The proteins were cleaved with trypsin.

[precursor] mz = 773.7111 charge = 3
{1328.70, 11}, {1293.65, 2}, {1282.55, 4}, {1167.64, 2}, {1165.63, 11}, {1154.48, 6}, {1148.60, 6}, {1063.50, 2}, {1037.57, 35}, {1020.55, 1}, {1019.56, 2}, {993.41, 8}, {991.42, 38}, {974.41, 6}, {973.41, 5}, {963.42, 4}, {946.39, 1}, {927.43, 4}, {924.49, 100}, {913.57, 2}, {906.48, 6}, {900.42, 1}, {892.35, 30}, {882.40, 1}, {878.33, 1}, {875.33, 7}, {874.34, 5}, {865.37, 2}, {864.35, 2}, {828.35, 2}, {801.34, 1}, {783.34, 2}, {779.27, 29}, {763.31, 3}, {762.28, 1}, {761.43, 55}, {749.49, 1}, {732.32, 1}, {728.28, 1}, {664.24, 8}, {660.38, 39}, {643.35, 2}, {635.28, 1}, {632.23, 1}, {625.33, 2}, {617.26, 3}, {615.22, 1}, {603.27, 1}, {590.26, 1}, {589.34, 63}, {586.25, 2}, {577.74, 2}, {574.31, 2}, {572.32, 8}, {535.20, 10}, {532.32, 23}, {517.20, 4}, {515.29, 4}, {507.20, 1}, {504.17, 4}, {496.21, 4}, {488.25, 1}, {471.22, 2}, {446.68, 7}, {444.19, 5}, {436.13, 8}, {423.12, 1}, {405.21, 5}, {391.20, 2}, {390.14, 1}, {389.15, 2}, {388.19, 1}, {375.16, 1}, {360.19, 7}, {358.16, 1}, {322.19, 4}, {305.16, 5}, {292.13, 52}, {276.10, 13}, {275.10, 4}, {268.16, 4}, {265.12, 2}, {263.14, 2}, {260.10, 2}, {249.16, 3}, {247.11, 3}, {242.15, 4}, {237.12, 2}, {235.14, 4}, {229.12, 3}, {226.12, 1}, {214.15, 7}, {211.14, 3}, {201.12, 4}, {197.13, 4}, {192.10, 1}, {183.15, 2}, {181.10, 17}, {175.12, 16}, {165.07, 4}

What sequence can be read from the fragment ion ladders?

The precursor ion (m/z 773.7111, charge 3+) has a neutral mass of 2318.111 Da.

Stepping through the y ions from the C-terminus, beginning from water plus a proton (19.018):
y1 175.12: +156.10 = R
y2 322.19: +147.07 = F
y4 532.32: +210.13 = possibly L/I + P
y5 589.34: +57.02 = G
y6 660.38: +71.04 = A
y7 761.43: +101.05 = T
y8 924.49: +163.06 = Y
y9 1037.57: +113.08 = L/I
y10 1165.63: +128.06 = Q
y11 1328.70: +163.07 = Y
The gap from the last y ion to the whole peptide (MH+) is 990.42, which corresponds to a gap (residues unknown)

b ladder from the N-terminus, baseline proton = 1.007:
b2 276.10: +275.09 = possibly M(+15.99) + Q
b3 436.13: +160.03 = C(+57.02)
b4 535.20: +99.07 = V
b5 664.24: +129.04 = E
b6 779.27: +115.03 = D
b7 892.35: +113.08 = L/I
b8 991.42: +99.07 = V
b9 1154.48: +163.06 = Y
b10 1282.55: +128.07 = Q

Putting the steps together: {275.09}C[Carbamidomethyl]VEDLVYQLYTAG{210.13}FR. This is not a full sequence. Any L could be I.

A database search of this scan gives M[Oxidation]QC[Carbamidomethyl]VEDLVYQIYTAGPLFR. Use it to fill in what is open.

275.09: M[Oxidation]Q, 275.094 by calculation
210.13: PL, 210.137 by calculation
Whole peptide: calculated 2318.108 Da, measured 2318.111.

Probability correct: 0.99
Annotation: 175.12 (y1), 183.15 (internal-PL-CO), 201.12 (internal-VE-CO), 211.14 (internal-PL), 214.15 (internal-QI-CO), 226.12 (internal-AGP), 229.12 (internal-VE), 235.14 (internal-VY-CO), 237.12 (internal-YT-CO), 242.15 (internal-QI), 247.11 (internal-YT-H2O), 260.10 (internal-C[Carbamidomethyl]V), 263.14 (internal-VY), 265.12 (internal-YT), 268.16 (internal-GPL), 276.10 (b2), 292.13 (internal-YQ), 305.16 (y2-NH3), 322.19 (y2), 358.16 (internal-EDL), 389.15 (internal-C[Carbamidomethyl]VE), 391.20 (internal-VYQ), 405.21 (internal-YQI), 436.13 (b3), 504.17 (internal-C[Carbamidomethyl]VED), 507.20 (a4), 515.29 (y4-NH3), 517.20 (internal-QC[Carbamidomethyl]VE), 532.32 (y4), 535.20 (b4), 572.32 (y5-NH3), 574.31 (y10-H2O^2), 589.34 (y5), 643.35 (y6-NH3), 660.38 (y6), 664.24 (b5), 761.43 (y7), 779.27 (b6), 828.35 (b7-CH4SO), 864.35 (a7), 874.34 (b7-H2O), 875.33 (b7-NH3), 892.35 (b7), 906.48 (y8-H2O), 924.49 (y8), 927.43 (b8-CH4SO), 963.42 (a8), 973.41 (b8-H2O), 974.41 (b8-H2O 13C), 991.42 (b8), 1019.56 (y9-H2O), 1020.55 (y9-NH3), 1037.57 (y9), 1148.60 (y10-NH3), 1154.48 (b9), 1165.63 (y10), 1282.55 (b10), 1328.70 (y11)